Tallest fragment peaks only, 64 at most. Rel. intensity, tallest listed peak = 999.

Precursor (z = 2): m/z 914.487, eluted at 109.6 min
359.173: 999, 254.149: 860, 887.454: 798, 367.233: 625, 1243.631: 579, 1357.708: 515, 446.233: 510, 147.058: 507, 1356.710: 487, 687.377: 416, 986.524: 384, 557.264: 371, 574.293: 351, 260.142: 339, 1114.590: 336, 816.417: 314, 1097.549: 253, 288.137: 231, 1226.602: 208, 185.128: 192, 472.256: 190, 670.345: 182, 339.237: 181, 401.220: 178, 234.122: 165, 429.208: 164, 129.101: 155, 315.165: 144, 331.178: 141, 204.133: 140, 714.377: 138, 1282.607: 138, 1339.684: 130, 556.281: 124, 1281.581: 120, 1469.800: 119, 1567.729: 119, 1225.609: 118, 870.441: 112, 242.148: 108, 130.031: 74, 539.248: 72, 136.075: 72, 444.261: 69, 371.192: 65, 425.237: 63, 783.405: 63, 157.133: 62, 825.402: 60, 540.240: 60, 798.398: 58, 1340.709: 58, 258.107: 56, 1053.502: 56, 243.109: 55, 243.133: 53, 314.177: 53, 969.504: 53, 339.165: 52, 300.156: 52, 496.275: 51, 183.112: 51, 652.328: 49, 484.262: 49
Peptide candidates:
  LAC(+71.04)IIEQVAELQNQGK, probability 0.90
PTMs: propionamide on C3
Chemical formula: C78H134N22O26S
Theoretical neutral mass: 1826.9560 Da
Matched intensity: 72%
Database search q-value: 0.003
Species: Mytilus edulis
Neutral mass: 1826.959 Da
Assigned peaks: 359.173 -> b3, 887.454 -> y8, 1243.631 -> y11, 1357.708 -> y12 13C, 446.233 -> y4, 1356.710 -> y12, 687.377 -> y6, 986.524 -> y9, 557.264 -> y5-NH3, 574.293 -> y5, 260.142 -> int C(+71.04)I-CO, 1114.590 -> y10, 816.417 -> y7, 1097.549 -> y10-NH3, 288.137 -> int C(+71.04)I, 1226.602 -> y11-NH3, 185.128 -> b2, 472.256 -> b4, 670.345 -> y6-NH3, 401.220 -> int C(+71.04)II, 429.208 -> y4-NH3, 129.101 -> y1-H2O, 315.165 -> y3-NH3, 331.178 -> a3, 204.133 -> y2, 714.377 -> b6, 1339.684 -> y12-NH3, 1469.800 -> y13, 1225.609 -> y11-H2O, 242.148 -> int LQ, 444.261 -> a4, 371.192 -> int IEQ, 157.133 -> a2, 798.398 -> y7-H2O, 258.107 -> int EQ, 243.109 -> int QN, 243.133 -> int IE, 969.504 -> y9-NH3, 300.156 -> int VAE

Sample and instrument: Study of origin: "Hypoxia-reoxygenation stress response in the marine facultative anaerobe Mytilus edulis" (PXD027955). Sample organism: Mytilus edulis. Conditions of this sample: material: digestive gland mitochondria; extract: phosphoprotein enrichment; treatment: hypoxia-reoxygenation (10 min anoxia, 15 min reoxygenation). The protein sample was treated with trypsin for digestion. Measurements were performed with Q Exactive as the instrument.